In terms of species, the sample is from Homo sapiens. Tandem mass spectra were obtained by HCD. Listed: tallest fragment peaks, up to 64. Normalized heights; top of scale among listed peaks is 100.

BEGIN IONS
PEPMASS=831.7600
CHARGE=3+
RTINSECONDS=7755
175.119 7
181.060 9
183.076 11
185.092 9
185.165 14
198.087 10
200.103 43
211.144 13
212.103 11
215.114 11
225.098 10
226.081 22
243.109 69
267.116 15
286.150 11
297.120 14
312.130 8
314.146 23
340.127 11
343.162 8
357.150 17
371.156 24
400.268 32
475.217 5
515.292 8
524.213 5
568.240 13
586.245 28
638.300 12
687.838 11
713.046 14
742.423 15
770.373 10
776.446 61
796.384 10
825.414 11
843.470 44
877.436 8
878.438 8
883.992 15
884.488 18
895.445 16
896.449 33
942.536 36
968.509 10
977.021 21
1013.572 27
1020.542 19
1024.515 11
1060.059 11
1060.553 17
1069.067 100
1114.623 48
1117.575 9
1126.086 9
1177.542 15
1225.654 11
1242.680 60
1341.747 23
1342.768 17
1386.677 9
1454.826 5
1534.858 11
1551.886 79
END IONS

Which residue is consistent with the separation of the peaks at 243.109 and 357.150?
The interval measures 114.041 and matches asparagine (N), residue mass 114.043.

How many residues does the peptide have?
A total of 23 residues.

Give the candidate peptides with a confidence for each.
(carb)-AQNPSGESQPLVQTAVTNIDRPK (0.99)

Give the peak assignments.
185.092 is int. PS | 211.144 is int. PL | 212.103 is int. NP | 215.114 is a2+ | 225.098 is b2-H2O+ | 226.081 is b2-NH3+ | 243.109 is b2+ | 340.127 is b3-NH3+ | 343.162 is int. NID | 357.150 is b3+ | 371.156 is int. PSGE | 400.268 is y3+ | 515.292 is y4+ | 524.213 is b5-NH3+ | 586.245 is int. PSGESQ | 713.046 is y20+++ | 742.423 is y6+ | 776.446 is y14++ | 843.470 is y7+ | 883.992 is y16++ | 884.488 is y16++ iso1 | 942.536 is y8+ | 968.509 is y18-NH3++ | 977.021 is y18++ | 1013.572 is y9+ | 1020.542 is y19++ | 1060.059 is y20-H2O++ | 1060.553 is y20-NH3++ | 1069.067 is y20++ | 1114.623 is y10+ | 1117.575 is y21-NH3++ | 1126.086 is y21++ | 1225.654 is y11-NH3+ | 1242.680 is y11+ | 1341.747 is y12+ | 1454.826 is y13+ | 1534.858 is y14-NH3+ | 1551.886 is y14+